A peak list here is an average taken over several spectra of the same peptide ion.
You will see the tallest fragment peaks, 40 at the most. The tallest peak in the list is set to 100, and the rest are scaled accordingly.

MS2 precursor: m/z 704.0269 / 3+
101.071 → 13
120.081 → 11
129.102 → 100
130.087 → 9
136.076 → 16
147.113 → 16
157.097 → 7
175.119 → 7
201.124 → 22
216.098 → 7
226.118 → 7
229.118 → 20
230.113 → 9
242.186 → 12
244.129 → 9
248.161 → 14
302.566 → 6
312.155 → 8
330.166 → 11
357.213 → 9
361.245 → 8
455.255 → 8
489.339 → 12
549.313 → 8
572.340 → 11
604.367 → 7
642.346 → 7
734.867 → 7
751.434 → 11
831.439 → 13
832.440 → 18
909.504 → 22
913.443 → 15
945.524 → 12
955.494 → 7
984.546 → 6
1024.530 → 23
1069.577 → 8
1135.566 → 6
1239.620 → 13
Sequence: [Carbamyl]-LKDLETQSQDGTFDKLTK (0.95)
Chemical formula: C90H148N24O34; Share of listed intensity explained: 74%; Bonds covered: 12 of 17; Source protein: Small ribosomal subunit protein uS2 (rpsB, P0A7V0); Protein's organism: Escherichia coli
Ion assignments:
ion	m/z
Q immonium	101.071
F immonium	120.081
a1+	129.102
y1-NH3+	130.087
y1+	147.113
b1+	157.097
internal DL-CO	201.124
internal QS	216.098
internal DL	229.118
internal TQ	230.113
internal KL	242.186
internal KD	244.129
y2+	248.161
internal KDL	357.213
y3+	361.245
y8++	455.255
y4+	489.339
y5+	604.367
b5+	642.346
y13++	734.867
y6+	751.434
y8+	909.504
y16++	913.443
y9+	1024.530
y10-NH3+	1135.566
y11+	1239.620

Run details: The material is from Escherichia coli. The spectra were recorded with HCD fragmentation.